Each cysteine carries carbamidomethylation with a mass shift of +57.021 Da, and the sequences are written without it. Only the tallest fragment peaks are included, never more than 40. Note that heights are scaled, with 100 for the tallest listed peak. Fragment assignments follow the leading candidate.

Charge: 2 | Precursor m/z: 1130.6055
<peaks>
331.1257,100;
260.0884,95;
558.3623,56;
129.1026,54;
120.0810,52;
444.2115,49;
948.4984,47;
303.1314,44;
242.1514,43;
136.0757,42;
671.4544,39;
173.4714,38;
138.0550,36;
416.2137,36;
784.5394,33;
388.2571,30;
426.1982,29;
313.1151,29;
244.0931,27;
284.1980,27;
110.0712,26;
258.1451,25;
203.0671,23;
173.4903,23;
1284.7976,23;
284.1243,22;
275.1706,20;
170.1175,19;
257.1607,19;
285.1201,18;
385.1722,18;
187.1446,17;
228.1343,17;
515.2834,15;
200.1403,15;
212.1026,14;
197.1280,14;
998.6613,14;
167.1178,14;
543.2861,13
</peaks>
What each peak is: 275.1706 y2+, 388.2571 y3+, 558.3623 y5+, 671.4544 y6+, 784.5394 y7+, 998.6613 y8+, 1284.7976 y11+, 203.0671 b2+, 260.0884 b3+, 331.1257 b4+, 444.2115 b5+, 543.2861 b6+, 129.1026 y1-H2O+, 257.1607 y2-H2O+, 258.1451 y2-NH3+, 313.1151 b4-H2O+, 426.1982 b5-H2O+, 303.1314 a4+, 416.2137 a5+, 515.2834 a6+, 242.1514 int. LQ, 244.0931 int. DGA, 284.1980 int. ALV
First choice: SDGALVDCGTSAQK(hib)LLGLLQK [90%]
Chemical formula: C96H166N26O34S
Theoretical neutral mass: 2259.1780 Da
Error: +8.1 ppm
Bonds covered: 12 of 20
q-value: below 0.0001
From protein: Sepiapterin reductase (Spr, Q64105)
Position in protein: 228-248
Species: Mus musculus
Observed mass: 2259.196 Da

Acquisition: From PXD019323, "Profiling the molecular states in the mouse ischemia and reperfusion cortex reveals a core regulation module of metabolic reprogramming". Species sampled: Mus musculus. Digestion: trypsin. Acquisition: HCD on Q Exactive Plus.